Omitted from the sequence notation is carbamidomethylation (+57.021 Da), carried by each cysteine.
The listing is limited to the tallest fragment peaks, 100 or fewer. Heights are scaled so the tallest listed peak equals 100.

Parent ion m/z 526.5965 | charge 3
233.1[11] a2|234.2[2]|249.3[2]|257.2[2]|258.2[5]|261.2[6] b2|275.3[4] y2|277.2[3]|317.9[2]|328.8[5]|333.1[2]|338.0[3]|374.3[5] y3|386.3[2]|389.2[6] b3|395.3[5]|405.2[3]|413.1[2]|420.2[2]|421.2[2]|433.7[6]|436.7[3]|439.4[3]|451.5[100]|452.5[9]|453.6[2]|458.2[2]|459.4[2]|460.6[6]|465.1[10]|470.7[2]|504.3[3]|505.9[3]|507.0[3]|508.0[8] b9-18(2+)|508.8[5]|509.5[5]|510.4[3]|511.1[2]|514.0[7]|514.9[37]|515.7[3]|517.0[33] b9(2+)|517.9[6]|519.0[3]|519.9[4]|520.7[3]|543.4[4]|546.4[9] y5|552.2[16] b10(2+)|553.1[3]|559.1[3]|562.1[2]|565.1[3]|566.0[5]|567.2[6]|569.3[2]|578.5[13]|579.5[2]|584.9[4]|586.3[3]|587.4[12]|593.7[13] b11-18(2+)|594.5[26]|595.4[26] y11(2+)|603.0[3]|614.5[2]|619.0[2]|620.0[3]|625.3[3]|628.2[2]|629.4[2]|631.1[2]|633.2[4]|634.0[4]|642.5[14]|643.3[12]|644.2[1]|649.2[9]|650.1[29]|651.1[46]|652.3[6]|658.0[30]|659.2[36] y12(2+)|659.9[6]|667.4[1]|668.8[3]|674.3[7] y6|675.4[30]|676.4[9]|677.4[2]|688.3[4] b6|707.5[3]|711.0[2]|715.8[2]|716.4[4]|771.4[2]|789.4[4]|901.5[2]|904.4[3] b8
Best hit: FLQGP(+15.99)ETDQATVQK
Posterior probability: 70%
Other possibilities: none in contention

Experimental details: The sample was taken from Arabidopsis thaliana. Protease used: trypsin. The mass spectrometer used was LTQ Orbitrap, with CID as the fragmentation method. Fragment m/z values are accurate only to about 0.5.